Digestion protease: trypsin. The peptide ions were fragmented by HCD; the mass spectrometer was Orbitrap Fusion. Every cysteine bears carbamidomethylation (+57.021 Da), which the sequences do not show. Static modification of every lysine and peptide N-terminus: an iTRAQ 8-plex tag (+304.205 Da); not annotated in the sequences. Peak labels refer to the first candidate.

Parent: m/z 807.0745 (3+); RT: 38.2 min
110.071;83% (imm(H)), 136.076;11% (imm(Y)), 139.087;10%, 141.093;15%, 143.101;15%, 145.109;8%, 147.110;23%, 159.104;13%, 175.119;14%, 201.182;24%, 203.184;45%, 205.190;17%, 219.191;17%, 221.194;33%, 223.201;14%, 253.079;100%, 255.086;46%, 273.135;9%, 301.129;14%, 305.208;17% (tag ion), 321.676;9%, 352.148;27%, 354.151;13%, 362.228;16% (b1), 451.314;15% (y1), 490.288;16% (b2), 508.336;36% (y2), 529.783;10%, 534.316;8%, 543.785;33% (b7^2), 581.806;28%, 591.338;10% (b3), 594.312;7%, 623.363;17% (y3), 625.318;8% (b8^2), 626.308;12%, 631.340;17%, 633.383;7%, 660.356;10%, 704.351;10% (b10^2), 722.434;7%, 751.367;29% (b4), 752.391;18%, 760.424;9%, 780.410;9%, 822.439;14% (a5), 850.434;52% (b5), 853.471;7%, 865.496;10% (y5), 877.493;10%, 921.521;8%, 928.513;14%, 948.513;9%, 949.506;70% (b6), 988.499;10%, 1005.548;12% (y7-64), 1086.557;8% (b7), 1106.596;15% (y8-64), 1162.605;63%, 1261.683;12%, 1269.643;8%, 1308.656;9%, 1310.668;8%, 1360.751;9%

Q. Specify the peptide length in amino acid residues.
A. A total of 16 residues.

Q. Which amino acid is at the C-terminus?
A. Lysine, symbol K.

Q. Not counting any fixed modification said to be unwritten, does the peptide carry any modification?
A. Yes, it carries oxidation on M11.

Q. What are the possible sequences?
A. GQTCVVHYTGM(ox)LEDGK (near certain, 99%)

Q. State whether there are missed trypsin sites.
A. Count: 0.

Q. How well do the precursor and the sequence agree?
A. The m/z calculates to 807.0784, so the error is -4.8 ppm.

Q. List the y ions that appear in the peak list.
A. y1, y2, y3 and y5.